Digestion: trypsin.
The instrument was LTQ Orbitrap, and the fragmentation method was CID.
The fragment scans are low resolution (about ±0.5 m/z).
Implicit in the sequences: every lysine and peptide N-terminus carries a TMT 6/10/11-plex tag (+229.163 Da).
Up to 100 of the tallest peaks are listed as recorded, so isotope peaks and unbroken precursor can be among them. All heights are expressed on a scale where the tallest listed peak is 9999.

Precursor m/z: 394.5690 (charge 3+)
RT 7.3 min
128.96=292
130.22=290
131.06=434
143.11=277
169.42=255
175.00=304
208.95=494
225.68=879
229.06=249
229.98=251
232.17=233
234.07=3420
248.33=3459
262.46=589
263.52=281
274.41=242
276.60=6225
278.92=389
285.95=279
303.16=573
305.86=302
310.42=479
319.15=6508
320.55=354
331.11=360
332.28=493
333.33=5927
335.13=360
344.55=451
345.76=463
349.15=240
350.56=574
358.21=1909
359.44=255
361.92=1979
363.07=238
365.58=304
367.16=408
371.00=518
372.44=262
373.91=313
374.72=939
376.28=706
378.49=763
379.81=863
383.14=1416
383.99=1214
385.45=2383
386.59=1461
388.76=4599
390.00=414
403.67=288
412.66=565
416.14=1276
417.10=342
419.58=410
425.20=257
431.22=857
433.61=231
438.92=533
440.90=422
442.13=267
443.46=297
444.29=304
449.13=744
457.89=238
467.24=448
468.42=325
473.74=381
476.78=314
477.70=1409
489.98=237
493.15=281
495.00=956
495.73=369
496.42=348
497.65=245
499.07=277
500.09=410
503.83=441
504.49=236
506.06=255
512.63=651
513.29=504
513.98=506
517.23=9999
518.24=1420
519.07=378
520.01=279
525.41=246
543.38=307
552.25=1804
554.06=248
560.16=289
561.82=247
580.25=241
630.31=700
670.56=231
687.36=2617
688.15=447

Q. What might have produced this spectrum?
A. QHGITLQR
Assignment confidence: 99%

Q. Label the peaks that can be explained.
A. y4+ = 517.23; b3++ = 276.60; b4++ = 333.33; precursor-H2O+++ = 388.76; b2++ = 248.33; y6+ = 687.36; b1+ = 358.21; b3+ = 552.25; y4+ isotope = 518.24; y3+ = 416.14; b5-H2O++ = 374.72; b6-H2O++ = 431.22; y5+ = 630.31; y2+ = 303.16; a2+ = 467.24; y3+ isotope = 417.10

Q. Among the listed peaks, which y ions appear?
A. y2, y3, y4, y5 and y6.

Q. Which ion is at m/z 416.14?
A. m/z 416.14 corresponds to y3+, i.e. the last 3 residues (LQR), charge 1+.

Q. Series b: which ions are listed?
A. b1, b2, b3 and b4.

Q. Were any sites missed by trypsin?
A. No.